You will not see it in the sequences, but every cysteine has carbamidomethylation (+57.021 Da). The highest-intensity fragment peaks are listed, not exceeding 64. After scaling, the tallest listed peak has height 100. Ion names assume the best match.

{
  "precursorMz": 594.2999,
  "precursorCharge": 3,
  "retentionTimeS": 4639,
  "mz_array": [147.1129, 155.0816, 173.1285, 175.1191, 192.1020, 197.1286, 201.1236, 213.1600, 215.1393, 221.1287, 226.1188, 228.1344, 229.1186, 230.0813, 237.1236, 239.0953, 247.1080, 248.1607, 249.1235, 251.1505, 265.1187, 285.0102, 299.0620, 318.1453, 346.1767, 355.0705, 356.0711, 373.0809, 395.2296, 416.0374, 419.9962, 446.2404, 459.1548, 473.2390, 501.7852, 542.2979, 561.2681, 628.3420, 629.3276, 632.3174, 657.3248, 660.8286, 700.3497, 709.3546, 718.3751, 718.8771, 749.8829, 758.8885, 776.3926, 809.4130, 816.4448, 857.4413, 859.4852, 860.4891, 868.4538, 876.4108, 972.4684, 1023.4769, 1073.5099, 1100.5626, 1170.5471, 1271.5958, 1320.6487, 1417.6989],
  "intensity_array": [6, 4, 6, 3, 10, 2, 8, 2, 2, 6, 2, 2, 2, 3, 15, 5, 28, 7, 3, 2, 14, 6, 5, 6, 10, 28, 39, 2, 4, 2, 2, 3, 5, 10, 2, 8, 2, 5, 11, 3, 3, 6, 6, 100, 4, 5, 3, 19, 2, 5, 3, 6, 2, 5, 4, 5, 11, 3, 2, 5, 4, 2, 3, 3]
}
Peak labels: 147.1129 -> y1 +K, 248.1607 -> y2 +T, 395.2296 -> y3 +F, 542.2979 -> y4 +F, 657.3248 -> y5 +D, 857.4413 -> y7 +SL, 972.4684 -> y8 +D, 1100.5626 -> y9 +K, 632.3174 -> y10++ +Y, 1320.6487 -> y11 +G, 660.8286 -> y11++, 1417.6989 -> y12 +P, 709.3546 -> y12++, 473.2390 -> y12+++, 758.8885 -> y13++ +V, 265.1187 -> b2 +YT, 809.4130 -> b7, 700.3497 -> y12-H2O++, 749.8829 -> y13-H2O++, 247.1080 -> b2-H2O, 346.1767 -> b3-H2O, 237.1236 -> a2, 155.0816 -> internal PG, 173.1285 -> internal TV-CO, 197.1286 -> internal VP, 201.1236 -> internal TV, 221.1287 -> internal FT-CO, 229.1186 -> internal LD, 249.1235 -> internal FT, 318.1453 -> internal PGY, 446.2404 -> internal PGYK, 561.2681 -> internal PGYKD
Leading candidate: YTVPGYKDSLDFFTK
Estimated confidence: firm
Theoretical neutral mass: 1779.8720 Da | Mass error: +3.3 ppm | Intensity explained: 64% | Backbone bonds with an ion: 12 of 14 | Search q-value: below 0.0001 | From protein: Guanine nucleotide-binding protein-like 3 (Gnl3, A0A9J7F2E1) | Species: Cricetulus griseus | Precursor neutral mass: 1779.878 Da | Residues whose order the peaks leave open: Y1-T2, S9-L10

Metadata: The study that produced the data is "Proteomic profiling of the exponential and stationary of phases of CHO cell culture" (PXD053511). The sample material stems from Cricetulus griseus. Sample conditions: strain: CHO-K1GS (non-antibody producing); material: cell pellet; medium: CD FortiCHO with 4 mM L-glutamine; treatment: cycloheximide before harvest; dose: 100 µg/ml for 5 min; time: 96 h (exponential phase). Digestion was done with trypsin. Fragmentation was carried out by HCD, with Orbitrap Eclipse as the instrument.